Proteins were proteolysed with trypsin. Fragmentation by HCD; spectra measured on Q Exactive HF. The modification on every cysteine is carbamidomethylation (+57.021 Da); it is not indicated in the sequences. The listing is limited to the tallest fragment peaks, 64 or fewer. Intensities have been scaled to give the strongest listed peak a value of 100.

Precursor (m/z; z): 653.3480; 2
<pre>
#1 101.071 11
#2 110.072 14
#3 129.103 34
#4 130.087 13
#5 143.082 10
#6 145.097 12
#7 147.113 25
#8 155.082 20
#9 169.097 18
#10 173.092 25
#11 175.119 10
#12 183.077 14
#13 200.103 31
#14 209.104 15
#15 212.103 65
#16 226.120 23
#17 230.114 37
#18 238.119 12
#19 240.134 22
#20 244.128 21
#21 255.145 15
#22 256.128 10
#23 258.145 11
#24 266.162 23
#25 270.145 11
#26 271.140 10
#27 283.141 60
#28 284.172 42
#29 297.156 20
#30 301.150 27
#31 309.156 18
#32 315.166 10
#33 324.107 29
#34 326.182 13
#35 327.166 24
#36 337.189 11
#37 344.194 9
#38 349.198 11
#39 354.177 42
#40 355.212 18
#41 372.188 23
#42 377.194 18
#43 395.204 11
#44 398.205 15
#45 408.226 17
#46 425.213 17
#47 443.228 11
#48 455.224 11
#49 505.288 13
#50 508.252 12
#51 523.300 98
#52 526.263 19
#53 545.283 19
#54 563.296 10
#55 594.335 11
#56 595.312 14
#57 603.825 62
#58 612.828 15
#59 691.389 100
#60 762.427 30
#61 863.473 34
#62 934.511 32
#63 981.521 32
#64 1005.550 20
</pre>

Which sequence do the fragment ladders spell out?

Precursor neutral mass is 1304.681 Da (m/z 653.3480, charge state 2+).

The y series is read from the C-terminus and starts from water plus a proton (19.018):
y1 147.113: +128.095 = K
y2 284.172: +137.059 = H
y3 355.212: +71.040 = A
y5 523.300: +168.088 = maybe A + P; order not shown
y6 594.335: +71.035 = A
y7 691.389: +97.054 = P
y8 762.427: +71.038 = A
y9 863.473: +101.046 = T
y10 934.511: +71.038 = A
y11 1005.550: +71.039 = A
MH+ exceeds the last y ion by 300.14, corresponding to maybe H + Y, or N + W; order not shown

b series from the N-terminal end, starting value H+ (1.007):
b(n) 230.114: +229.107 = maybe Q + T; order not shown
b(n) 301.150: +71.036 = A
b(n) 372.188: +71.038 = A
b(n) 443.228: +71.040 = A

Reading, N- to C-terminus: {229.107}AAATAPA{168.088}AHK (unresolved stretches are given as masses).

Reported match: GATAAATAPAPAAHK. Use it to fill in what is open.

Gap 229.107 -> GAT (229.106)
Gap 168.088 -> PA (168.090)
The peptide's calculated mass is 1304.684 Da.

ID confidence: near certain, 99%
Annotated peaks: 147.113 = y1, 284.172 = y2, 355.212 = y3, 523.300 = y5, 594.335 = y6, 691.389 = y7, 762.427 = y8, 863.473 = y9, 934.511 = y10, 1005.550 = y11, 230.114 = b3, 301.150 = b4, 372.188 = b5, 443.228 = b6, 129.103 = y1-18, 130.087 = y1-17, 266.162 = y2-18, 212.103 = b3-18, 283.141 = b4-18, 354.177 = b5-18, 425.213 = b6-18, 526.263 = b7-18, 101.071 = a2, 344.194 = a5, 143.082 = internal-AA, 145.097 = internal-AT-28, 155.082 = internal-AT-18, 169.097 = internal-AP, 173.092 = internal-AT, 209.104 = internal-AH, 226.120 = internal-ATA-18, 240.134 = internal-APA, 244.128 = internal-ATA, 270.145 = internal-TAP, 315.166 = internal-ATAA, 337.189 = internal-APAP, 377.194 = internal-PAAH, 408.226 = internal-PAPAA, 545.283 = internal-PAPAAH, 110.072 = Imm-H